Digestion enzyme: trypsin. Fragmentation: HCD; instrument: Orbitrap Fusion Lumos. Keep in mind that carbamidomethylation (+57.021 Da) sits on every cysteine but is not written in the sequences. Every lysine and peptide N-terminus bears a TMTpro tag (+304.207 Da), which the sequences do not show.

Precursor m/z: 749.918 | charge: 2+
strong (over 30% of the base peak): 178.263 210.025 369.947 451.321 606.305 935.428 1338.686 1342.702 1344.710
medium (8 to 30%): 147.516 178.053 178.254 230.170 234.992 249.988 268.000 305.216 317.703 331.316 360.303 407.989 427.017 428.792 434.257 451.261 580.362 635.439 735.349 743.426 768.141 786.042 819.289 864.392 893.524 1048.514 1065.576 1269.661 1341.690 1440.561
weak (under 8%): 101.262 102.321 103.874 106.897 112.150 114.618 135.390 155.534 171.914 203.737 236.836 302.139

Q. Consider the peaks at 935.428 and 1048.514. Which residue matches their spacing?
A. The gap amounts to 113.086; the matching residue is leucine or isoleucine (L/I) at residue mass 113.084.

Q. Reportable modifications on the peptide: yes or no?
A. The answer is no.

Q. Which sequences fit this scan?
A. EGDEEALK
Assignment confidence: 99%

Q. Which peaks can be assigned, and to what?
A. 305.216 (whole tag) | 434.257 (b1) | 451.321 (y1) | 606.305 (b3) | 635.439 (y3) | 735.349 (b4) | 864.392 (b5) | 893.524 (y5) | 935.428 (b6) | 1048.514 (b7) | 1065.576 (y7)